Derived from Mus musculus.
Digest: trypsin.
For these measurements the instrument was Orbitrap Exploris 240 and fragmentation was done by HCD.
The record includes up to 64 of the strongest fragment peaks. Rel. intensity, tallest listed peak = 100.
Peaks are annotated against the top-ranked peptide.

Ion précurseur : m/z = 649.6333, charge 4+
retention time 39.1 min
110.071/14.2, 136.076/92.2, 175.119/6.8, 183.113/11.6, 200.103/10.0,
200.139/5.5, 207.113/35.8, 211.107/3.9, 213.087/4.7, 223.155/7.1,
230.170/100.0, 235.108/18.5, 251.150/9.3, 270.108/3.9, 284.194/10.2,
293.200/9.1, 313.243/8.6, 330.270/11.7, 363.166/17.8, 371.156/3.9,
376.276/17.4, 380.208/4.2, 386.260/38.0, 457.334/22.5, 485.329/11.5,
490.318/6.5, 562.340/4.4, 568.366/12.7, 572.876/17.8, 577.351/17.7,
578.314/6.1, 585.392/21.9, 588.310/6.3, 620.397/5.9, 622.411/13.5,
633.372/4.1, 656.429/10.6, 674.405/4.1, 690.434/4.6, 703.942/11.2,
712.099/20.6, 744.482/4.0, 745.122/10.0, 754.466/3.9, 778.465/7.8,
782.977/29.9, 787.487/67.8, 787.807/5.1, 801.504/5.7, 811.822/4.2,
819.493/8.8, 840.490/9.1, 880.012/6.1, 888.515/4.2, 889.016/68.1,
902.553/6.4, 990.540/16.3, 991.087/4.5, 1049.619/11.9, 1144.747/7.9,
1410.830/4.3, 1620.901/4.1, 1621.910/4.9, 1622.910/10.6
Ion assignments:
* 376.276 = y1 +K[TMT6plex]
* 490.318 = y2 +N
* 577.351 = y3 +S
* 690.434 = y4 +L
* 787.487 = y5 +P
* 1144.747 = y6 +K[TMT6plex]
* 572.876 = y6^2
* 622.411 = y7^2 +V
* 703.942 = y8^2 +Y
* 754.466 = y9^2 +T
* 782.977 = y10^2 +G
* 840.490 = y11^2 +D
* 889.016 = y12^2 +P
* 712.099 = y13^3 +K[TMT6plex]
* 745.122 = y14^3 +V
* 787.807 = y15^3 +Q
* 235.108 = b2 +YA
* 363.166 = b3 +Q
* 819.493 = b5 +VK[TMT6plex]
* 880.012 = y12-H2O^2
* 207.113 = a2
* 200.103 = AQ internal
* 213.087 = PD internal
* 270.108 = PDG internal
* 371.156 = PDGT internal
* 457.334 = VK[TMT6plex] internal
* 585.392 = QVK[TMT6plex] internal
* 620.397 = YVK[TMT6plex] internal
* 656.429 = AQVK[TMT6plex] internal
* 136.076 = imm Y
* 230.170 = cleaved tag
Plausible peptides: {"YAQVK[TMT6plex]PDGTYVK[TMT6plex]PLSNK[TMT6plex]": "99%"}
Mods: a TMT 6/10/11-plex tag on K5, a TMT 6/10/11-plex tag on K12 and a TMT 6/10/11-plex tag on K17
Molecular formula: C111[13C]12H198N25[15N]3O32
Error: +0.0 ppm
Neutral mass: 2594.504 Da
Residues the ladder does not order: Y1-A2